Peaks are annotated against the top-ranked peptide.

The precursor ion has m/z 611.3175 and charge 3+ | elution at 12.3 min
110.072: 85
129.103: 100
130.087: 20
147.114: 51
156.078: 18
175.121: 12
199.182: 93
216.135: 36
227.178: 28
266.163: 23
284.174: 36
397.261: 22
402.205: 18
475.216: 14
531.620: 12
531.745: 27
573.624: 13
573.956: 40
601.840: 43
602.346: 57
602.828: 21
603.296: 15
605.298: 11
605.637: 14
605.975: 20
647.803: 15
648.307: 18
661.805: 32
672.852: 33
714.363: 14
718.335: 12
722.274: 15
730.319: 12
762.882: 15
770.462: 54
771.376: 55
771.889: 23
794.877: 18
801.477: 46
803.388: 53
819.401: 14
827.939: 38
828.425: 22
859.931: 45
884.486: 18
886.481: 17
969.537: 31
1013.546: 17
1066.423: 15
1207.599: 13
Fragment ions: y_1-H2O 129.103; a_2 199.182; immonium H 110.072; y_6 770.462; y_13²⁺ 803.388; y_1 147.114; y_14²⁺ 859.931; y_2 284.174; y_11²⁺ 672.852; b_11²⁺ 661.805; b_2 227.178; b_9²⁺ 531.745; y_2-H2O 266.163; y_3 397.261; y_1-NH3 130.087; precursor-NH3³⁺ 13C 605.975; y_13-NH3²⁺ 794.877; y_8 1013.546; b_7 819.401; precursor-NH3³⁺ 605.637; y_14³⁺ 573.624; b_12²⁺ 718.335
Rank 1: ILNM[Oxidation]HGHENPYLLHK (near certain, 99%)
Molecular formula: C82H126N24O22S
Mass error: +5.9 ppm
Matched intensity: 55%
Bonds covered: 9 of 14
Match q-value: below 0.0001
Organism: Acididesulfobacillus acetoxydans

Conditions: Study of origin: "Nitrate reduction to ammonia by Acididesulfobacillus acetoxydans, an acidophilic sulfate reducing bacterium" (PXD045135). Sampled organism(s): Acididesulfobacillus acetoxydans. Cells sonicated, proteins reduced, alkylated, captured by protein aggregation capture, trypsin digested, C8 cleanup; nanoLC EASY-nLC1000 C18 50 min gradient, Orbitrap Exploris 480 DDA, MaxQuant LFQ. Sample conditions: strain: DSM 29876; material: cells; medium: anoxic basal medium with glycerol and yeast extract; time: mid-exponential phase; treatment: nitrate as electron acceptor (20 mM nitrate). Enzymatic digestion was performed using trypsin. Spectra were recorded on Orbitrap Exploris 480 using HCD fragmentation.